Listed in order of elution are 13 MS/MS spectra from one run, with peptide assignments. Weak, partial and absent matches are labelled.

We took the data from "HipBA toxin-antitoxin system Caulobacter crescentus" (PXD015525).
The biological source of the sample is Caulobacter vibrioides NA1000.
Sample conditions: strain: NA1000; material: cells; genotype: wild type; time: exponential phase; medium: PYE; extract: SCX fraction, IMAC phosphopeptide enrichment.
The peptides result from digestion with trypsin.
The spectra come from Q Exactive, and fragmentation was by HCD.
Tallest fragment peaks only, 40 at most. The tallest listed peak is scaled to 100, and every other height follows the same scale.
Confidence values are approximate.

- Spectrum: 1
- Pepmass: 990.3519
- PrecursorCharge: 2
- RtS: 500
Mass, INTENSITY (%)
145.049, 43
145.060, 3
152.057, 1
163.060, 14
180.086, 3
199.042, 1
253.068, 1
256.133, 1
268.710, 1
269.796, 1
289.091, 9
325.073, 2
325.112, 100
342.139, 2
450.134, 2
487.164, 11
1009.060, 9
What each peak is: no assignments
Leading candidate: none found
Measured neutral mass: 1978.689 Da

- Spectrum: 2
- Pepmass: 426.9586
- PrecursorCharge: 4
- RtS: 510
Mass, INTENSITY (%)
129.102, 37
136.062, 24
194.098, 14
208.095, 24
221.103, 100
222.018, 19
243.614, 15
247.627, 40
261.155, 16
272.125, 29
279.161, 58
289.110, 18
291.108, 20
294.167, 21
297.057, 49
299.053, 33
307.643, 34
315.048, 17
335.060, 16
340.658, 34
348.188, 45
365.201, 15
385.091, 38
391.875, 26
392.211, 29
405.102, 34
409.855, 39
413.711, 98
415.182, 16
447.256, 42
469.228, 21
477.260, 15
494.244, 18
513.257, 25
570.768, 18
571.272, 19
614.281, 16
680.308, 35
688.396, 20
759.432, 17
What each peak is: 279.161 is y4^2 | 413.711 is y7^2 +PGD | 513.257 is y9^2 +AQ | 570.768 is y10^2 +D | 294.167 is b2 +RH | 365.201 is b3 +A | 494.244 is b4 +E | 247.627 is b4^2 | 680.308 is b6 +AD | 340.658 is b6^2 | 469.228 is y8-17^2 | 272.125 is internal AEA | 571.272 is y10^2 M+1
Leading candidate: RHAEADAQPGDERPR
Chance of being right: 99%
Other possibilities: none close
Modified residues: none
Calculated mass: 1703.8088 Da
Error: -2.0 ppm
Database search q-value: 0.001
Protein's organism: Caulobacter vibrioides
Measured neutral mass: 1703.805 Da

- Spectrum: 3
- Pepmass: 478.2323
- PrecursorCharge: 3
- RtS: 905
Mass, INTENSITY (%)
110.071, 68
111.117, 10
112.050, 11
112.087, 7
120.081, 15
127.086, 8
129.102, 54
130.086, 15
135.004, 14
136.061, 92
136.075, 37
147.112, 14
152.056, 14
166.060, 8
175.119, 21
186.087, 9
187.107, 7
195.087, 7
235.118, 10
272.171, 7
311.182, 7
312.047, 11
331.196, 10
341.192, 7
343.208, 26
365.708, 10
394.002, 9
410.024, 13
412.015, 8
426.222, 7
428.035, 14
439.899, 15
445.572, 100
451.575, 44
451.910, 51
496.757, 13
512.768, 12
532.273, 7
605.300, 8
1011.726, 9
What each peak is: 175.119 is y1 +R | 272.171 is y2 +P | 343.208 is y3 +A | 605.300 is y5 +FD | 311.182 is b3 +GPR | 331.196 is b6^2 +PPR | 512.768 is y9-98^2 | 365.708 is b7-98^2 | 496.757 is b9-98^2 | 532.273 is b10-98^2 | 127.086 is a2 | 445.572 is p-98^3 | 112.087 is imm. R-17 | 120.081 is imm. F
Leading candidate: GPRPPRS(+79.97)FDAPR
Chance of being right: 95%
Other possibilities: none close
Modified residues: phosphorylation on S7
Calculated mass: 1431.6772 Da
Error: -1.5 ppm
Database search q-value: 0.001
Protein's organism: Caulobacter vibrioides
Measured neutral mass: 1431.675 Da

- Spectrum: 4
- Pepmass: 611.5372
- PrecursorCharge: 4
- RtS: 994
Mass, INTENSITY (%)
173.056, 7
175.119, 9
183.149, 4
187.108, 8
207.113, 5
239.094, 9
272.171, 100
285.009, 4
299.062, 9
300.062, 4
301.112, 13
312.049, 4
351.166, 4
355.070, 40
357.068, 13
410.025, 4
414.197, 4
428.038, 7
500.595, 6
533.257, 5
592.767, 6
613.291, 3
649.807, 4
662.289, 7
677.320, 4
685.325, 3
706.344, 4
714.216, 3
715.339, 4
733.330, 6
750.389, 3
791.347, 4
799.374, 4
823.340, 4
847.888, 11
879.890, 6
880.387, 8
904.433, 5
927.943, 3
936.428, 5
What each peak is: 175.119 is y1 +R | 272.171 is y2 +P | 662.289 is y6 | 733.330 is y7 +A | 879.890 is y15^2 | 677.320 is y18^3 +ITG | 173.056 is b2 +GD | 301.112 is b3 +Q | 414.197 is b4 +I | 799.374 is b14^2 | 847.888 is y15-64^2 | 880.387 is y15^2 M+1
Leading candidate: GDQIITGYRDHGHM(+15.99)LAAGM(+15.99)DPR
Chance of being right: 90%
Other possibilities: none close
Modified residues: oxidation on M14 and oxidation on M19
Calculated mass: 2442.1169 Da
Error: +1.2 ppm
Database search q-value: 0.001
Protein's organism: Caulobacter vibrioides
Measured neutral mass: 2442.120 Da

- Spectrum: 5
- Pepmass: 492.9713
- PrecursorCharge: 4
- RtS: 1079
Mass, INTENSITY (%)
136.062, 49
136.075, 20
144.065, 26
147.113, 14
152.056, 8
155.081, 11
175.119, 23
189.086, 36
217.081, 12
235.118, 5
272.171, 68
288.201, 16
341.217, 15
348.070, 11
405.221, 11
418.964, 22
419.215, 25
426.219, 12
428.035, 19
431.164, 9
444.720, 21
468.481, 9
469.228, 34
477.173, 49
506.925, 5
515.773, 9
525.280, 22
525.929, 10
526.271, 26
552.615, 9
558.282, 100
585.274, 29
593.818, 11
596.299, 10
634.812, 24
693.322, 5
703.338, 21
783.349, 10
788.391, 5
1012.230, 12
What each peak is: 175.119 is y1 +R | 288.201 is y2 +L | 444.720 is y7^2 | 585.274 is y10^2 +SGH | 634.812 is y11^2 +V | 703.338 is y12^2 +H | 469.228 is y12^3 | 506.925 is y13^3 +I | 788.391 is y14^2 +G | 525.929 is y14^3 | 558.282 is y15^3 +P | 418.964 is y15^4 | 468.481 is p-98^4 | 405.221 is internal PGIH | 419.215 is y15^4 M+1
Leading candidate: DT(+79.97)PGIHVSGHPCRDELR
Chance of being right: 90%
Other possibilities: none close
Modified residues: phosphorylation on T2
Calculated mass: 1967.8673 Da
Error: -5.7 ppm
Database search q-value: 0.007
Protein's organism: Caulobacter vibrioides
Measured neutral mass: 1967.856 Da

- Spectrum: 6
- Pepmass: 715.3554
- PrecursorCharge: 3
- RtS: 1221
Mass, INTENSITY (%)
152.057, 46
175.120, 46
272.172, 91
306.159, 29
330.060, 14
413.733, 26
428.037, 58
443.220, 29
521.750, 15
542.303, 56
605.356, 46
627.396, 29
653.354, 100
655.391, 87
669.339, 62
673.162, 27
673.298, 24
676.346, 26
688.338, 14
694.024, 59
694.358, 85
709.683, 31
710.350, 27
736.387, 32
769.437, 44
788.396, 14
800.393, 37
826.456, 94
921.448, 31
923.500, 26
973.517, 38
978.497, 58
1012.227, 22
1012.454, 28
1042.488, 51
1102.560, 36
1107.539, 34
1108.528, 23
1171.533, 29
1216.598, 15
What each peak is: 175.120 is y1 +R | 306.159 is y2 +M | 443.220 is y3 +H | 653.354 is y5 +PL | 800.393 is y6 +M(+15.99) | 1042.488 is y9 +GGQ | 521.750 is y9^2 | 1171.533 is y10 +E | 542.303 is b6 | 655.391 is b7 +I | 769.437 is b8 +N | 826.456 is b9 +G | 413.733 is b9^2 | 973.517 is b10 +F | 1102.560 is b11 +E | 1216.598 is b13 +GG | 736.387 is y6-64 | 978.497 is y9-64 | 1107.539 is y10-64 | 627.396 is a7 | 694.024 is p-64^3 | 709.683 is p-17^3 | 694.358 is p-64^3 M+1
Leading candidate: ARSGVAINGFEGGQM(+15.99)PLHMR
Chance of being right: 98%
Other possibilities: none close
Modified residues: oxidation on M15
Calculated mass: 2143.0415 Da
Error: +1.3 ppm
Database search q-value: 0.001
Protein's organism: Caulobacter vibrioides
Measured neutral mass: 2143.044 Da

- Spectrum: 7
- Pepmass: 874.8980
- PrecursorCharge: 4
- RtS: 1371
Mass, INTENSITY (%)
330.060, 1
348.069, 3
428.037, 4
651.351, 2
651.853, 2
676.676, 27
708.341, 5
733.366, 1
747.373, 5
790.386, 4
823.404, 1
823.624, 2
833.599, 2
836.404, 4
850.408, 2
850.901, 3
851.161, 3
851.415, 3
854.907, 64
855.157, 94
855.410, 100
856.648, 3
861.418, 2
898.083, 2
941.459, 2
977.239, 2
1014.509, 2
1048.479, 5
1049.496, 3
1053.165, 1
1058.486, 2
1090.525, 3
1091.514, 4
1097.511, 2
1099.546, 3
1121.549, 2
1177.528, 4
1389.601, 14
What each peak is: 651.351 is y12^2 | 1053.165 is y28^3 | 708.341 is b7 | 836.404 is b8 +Q | 1048.479 is b10 +PD | 1177.528 is b11 +E | 1389.601 is b13 +PD | 850.408 is p-98^4 | 651.853 is y12^2 M+1
Leading candidate: AGNPRPDQPDEPDPAS(+79.97)CRPDRPMPVIAFAGDK
Chance of being right: 60%
Other possibilities: another sequence or form, 40%
Measured neutral mass: 3495.563 Da

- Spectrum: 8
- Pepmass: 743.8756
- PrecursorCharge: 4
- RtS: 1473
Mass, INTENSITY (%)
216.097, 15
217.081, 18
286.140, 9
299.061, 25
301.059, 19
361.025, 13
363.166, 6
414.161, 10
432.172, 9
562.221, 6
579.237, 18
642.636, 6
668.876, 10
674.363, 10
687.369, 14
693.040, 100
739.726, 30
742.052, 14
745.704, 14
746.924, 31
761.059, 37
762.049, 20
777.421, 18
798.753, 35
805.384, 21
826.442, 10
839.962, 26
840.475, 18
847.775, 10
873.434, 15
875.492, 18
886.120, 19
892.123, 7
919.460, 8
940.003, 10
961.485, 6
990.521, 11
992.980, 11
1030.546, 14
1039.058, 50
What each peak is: 668.876 is y12^2 | 746.924 is y14^2 +GV | 839.962 is y15^2 +W | 875.492 is y16^2 +A | 940.003 is y17^2 +E | 990.521 is y18^2 +T | 1039.058 is y19^2 +P | 693.040 is y19^3 | 742.052 is y20^3 +M(+15.99) | 761.059 is y21^3 +G | 798.753 is y22^3 +L | 847.775 is y23^3 +F | 919.460 is y25^3 +TN | 217.081 is b2 +TD | 432.172 is b4 +TN | 579.237 is b5 +F | 1030.546 is y19-17^2 | 414.161 is b4-18 | 562.221 is b5-17 | 216.097 is internal TN | 363.166 is internal TNF
Leading candidate: TDTNFLGM(+15.99)PTEAWGVSNNVRPGLRAPR
Chance of being right: 90%
Other possibilities: none close
Modified residues: oxidation on M8
Calculated mass: 2971.4723 Da
Error: +0.3 ppm
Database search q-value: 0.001
Protein's organism: Caulobacter vibrioides
Measured neutral mass: 2971.473 Da

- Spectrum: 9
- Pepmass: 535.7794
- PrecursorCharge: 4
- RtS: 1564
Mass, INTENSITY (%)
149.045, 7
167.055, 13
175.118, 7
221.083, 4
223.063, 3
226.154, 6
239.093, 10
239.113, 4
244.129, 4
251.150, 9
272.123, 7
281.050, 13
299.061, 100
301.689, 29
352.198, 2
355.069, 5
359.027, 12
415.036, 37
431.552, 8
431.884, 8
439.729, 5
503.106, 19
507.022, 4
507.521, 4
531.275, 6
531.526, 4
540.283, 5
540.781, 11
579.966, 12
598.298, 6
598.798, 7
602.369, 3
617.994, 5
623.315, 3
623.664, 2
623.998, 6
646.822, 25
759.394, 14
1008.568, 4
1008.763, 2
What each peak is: 175.118 is y1 +R | 602.369 is y5 | 301.689 is y5^2 | 540.781 is y9^2 | 598.298 is y10^2 +D | 646.822 is y11^2 +P | 431.552 is y11^3 | 759.394 is y13^2 +PK | 540.283 is y14^3 +T | 623.664 is y16^3 +LH | 507.022 is y18^4 +GV | 272.123 is b3 +DGV | 623.315 is b6 +LHT | 244.129 is a3 | 531.275 is p-18^4 | 531.526 is p-17^4 | 352.198 is internal LHT | 431.884 is y11^3 M+1 | 598.798 is y10^2 M+1
Leading candidate: DGVLHTPKPDCFLDGITRR
Chance of being right: 90%
Other possibilities: none close
Modified residues: none
Calculated mass: 2139.0895 Da
Error: -0.5 ppm
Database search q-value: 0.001
Protein's organism: Caulobacter vibrioides
Measured neutral mass: 2139.088 Da

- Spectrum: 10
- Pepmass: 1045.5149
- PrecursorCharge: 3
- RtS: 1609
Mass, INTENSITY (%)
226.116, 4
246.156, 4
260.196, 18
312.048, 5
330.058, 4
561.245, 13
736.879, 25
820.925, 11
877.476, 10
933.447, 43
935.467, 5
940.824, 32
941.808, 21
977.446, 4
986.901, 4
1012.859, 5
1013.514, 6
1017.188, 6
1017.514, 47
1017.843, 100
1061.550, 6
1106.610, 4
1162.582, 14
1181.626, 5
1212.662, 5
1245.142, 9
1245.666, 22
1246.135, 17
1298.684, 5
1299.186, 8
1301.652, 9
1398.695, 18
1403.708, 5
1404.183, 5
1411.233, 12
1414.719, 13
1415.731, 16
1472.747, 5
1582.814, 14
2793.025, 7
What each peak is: 260.196 is y2 +LK | 933.447 is y9 | 1061.550 is y10 +K | 1162.582 is y11 +T | 1472.747 is y14 +PNV | 736.879 is y14^2 | 820.925 is y16^2 +PA | 877.476 is y17^2 +L | 940.824 is y27^3 | 561.245 is b10-18^2 | 1012.859 is p-98^3
Leading candidate: FS(+79.97)PQGDAVTRIELPAPNVTKPCFGGPDLK
Chance of being right: 75%
Other possibilities: FSPQGDAVT(+79.97)RIELPAPNVTKPCFGGPDLK, 15%
The fragments leave the site open.
Protein's organism: Caulobacter vibrioides
Measured neutral mass: 3133.523 Da

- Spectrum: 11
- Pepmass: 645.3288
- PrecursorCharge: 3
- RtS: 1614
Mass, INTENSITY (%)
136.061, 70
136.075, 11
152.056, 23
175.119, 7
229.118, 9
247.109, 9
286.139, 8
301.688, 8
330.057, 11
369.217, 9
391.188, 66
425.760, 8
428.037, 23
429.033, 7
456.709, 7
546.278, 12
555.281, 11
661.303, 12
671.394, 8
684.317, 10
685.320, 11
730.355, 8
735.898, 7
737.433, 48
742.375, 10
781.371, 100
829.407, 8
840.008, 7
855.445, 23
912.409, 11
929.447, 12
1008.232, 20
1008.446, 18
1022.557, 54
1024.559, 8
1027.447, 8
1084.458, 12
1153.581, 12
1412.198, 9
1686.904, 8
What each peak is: 175.119 is y1 +R | 555.281 is y4 +GHW | 684.317 is y5 +E | 781.371 is y6 +P | 391.188 is y6^2 | 912.409 is y7 +M | 456.709 is y7^2 | 1027.447 is y8 +D | 1084.458 is y9 +G | 737.433 is b7 | 369.217 is b7^2 | 425.760 is b8^2 +L | 1022.557 is b10 +GD | 229.118 is internal LD | 286.139 is internal DLG
Leading candidate: VRVGPLDLGDMPEGHWR
Chance of being right: 99%
Other possibilities: none close
Modified residues: none
Calculated mass: 1932.9629 Da
Error: +0.9 ppm
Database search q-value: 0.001
Protein's organism: Caulobacter vibrioides
Measured neutral mass: 1932.965 Da

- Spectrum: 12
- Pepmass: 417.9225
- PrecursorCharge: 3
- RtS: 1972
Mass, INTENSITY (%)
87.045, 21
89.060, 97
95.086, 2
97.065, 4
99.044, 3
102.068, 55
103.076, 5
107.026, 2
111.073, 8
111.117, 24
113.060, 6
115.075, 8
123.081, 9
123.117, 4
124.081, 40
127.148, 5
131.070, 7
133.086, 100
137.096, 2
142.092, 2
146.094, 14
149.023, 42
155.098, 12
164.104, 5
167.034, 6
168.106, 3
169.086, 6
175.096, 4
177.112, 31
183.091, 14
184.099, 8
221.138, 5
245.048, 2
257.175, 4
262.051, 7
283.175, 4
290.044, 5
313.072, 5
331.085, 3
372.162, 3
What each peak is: no assignments
Leading candidate: not identified
Measured neutral mass: 1250.746 Da

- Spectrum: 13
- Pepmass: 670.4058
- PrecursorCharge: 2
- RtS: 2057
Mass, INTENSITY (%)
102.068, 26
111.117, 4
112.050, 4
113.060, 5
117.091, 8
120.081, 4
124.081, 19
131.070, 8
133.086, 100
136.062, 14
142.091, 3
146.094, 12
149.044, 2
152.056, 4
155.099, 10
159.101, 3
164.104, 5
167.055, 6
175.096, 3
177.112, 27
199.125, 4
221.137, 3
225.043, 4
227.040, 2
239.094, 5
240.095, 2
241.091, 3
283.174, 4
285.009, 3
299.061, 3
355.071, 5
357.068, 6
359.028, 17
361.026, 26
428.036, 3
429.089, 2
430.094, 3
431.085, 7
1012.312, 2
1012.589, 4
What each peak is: no assignments
Leading candidate: unknown
Measured neutral mass: 1338.797 Da